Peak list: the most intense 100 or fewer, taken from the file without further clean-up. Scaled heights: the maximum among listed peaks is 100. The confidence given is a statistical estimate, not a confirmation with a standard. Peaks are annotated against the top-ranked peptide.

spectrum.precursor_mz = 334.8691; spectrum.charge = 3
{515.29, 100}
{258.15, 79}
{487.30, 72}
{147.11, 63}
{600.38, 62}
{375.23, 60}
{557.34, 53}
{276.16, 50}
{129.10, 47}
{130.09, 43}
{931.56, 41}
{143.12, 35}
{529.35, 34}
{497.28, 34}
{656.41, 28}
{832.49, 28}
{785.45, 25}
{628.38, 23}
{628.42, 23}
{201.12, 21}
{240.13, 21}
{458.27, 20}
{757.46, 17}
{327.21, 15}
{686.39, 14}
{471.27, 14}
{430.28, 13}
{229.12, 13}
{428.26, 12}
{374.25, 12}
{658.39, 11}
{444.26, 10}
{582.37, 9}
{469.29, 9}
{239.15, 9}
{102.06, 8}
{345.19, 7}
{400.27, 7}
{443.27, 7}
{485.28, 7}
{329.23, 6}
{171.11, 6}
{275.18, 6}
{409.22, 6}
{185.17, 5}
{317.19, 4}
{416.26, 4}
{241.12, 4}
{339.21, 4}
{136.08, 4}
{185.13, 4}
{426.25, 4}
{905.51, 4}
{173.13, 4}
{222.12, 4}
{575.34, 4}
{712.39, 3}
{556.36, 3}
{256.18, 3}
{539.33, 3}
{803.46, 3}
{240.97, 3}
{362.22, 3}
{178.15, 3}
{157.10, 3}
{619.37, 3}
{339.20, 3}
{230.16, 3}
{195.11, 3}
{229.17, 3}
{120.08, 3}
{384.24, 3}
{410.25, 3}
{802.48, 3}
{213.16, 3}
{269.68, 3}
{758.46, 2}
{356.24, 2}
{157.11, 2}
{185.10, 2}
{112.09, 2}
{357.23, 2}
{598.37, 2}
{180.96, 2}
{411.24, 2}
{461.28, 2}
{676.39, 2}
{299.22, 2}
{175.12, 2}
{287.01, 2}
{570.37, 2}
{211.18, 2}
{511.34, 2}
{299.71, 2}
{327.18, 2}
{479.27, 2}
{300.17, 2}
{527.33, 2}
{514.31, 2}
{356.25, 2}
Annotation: imm E 102.06 | imm R-NH3 112.09 | y1-H2O 129.10 | y1-NH3 130.09 | a2 143.12 | y1 147.11 | b2 171.11 | SI-CO internal 173.13 | IV-CO internal 185.17 | SI internal 201.12 | IV internal 213.16 | VE internal 229.12 | VR internal 256.18 | y2-H2O 258.15 | y2 276.16 | a3 299.22 | RTS-H2O internal 327.18 | b3 327.21 | VRT-H2O internal 339.21 | RTS internal 345.19 | VRT internal 357.23 | y3 375.23 | a4 400.27 | b4-H2O 410.25 | b4-NH3 411.24 | b4 428.26 | VRTS internal 444.26 | RTSI internal 458.27 | a5 487.30 | b5-H2O 497.28 | b5 515.29 | y5 575.34 | a6 600.38 | b6 628.38 | y6 676.39 | y7 832.49 | y8 931.56
Best candidate: AVRTSIVEK, probability 0.99
Mods: none
Calculated monoisotopic mass: 1001.5869 Da
Mass error: -1.5 ppm
Intensity explained: 67%
Backbone bonds with an ion: 8 of 8
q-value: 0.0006
Protein match: Queuine tRNA-ribosyltransferase catalytic subunit 1 (QTRT1, Q9BXR0)
Residues: 359-367
Protein's organism: Homo sapiens
Order not fixed by the main ion series: none

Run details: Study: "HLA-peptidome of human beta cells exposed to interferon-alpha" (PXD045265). Sample: Homo sapiens. Experimental condition: strain: ECN90 beta-cell line; material: pancreatic beta cells; treatment: interferon-alpha; fraction: odd HPLC fractions pool. No protease step here; the peptides were measured undigested. MS instrument: Q Exactive HF.